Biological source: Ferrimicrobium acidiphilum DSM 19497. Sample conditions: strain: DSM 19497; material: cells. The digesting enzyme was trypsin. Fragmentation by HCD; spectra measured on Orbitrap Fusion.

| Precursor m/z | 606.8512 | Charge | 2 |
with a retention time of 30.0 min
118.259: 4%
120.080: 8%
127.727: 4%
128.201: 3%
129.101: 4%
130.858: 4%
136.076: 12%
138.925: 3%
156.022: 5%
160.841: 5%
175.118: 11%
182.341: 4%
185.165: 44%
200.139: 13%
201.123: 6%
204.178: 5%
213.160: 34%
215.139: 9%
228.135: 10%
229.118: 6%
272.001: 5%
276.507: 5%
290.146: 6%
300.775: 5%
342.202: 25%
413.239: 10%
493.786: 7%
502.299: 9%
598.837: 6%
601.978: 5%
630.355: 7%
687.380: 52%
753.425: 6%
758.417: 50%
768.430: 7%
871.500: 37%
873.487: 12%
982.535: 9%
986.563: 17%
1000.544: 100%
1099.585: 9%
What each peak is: 175.118 y1, 185.165 a2, 201.123 int. VE-28, 213.160 b2, 229.118 int. VE, 290.146 y2, 342.202 b3, 413.239 int. VELA, 502.299 y4, 630.355 y5, 687.380 y6, 758.417 y7, 871.500 y8, 982.535 y9-18, 1000.544 y9
Peptide: IVELAGQIVDR
Assignment confidence: 0.99
Close rivals: nothing close
PTMs: none
Molecular formula: C53H93N15O17
Error: +0.4 ppm
Bonds covered: 8 of 10
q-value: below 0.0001
Source protein: Endonuclease III (pdg, A0A0D8FTZ1)
Residues: 92-102
Organism: Ferrimicrobium acidiphilum
Precursor neutral mass: 1211.688 Da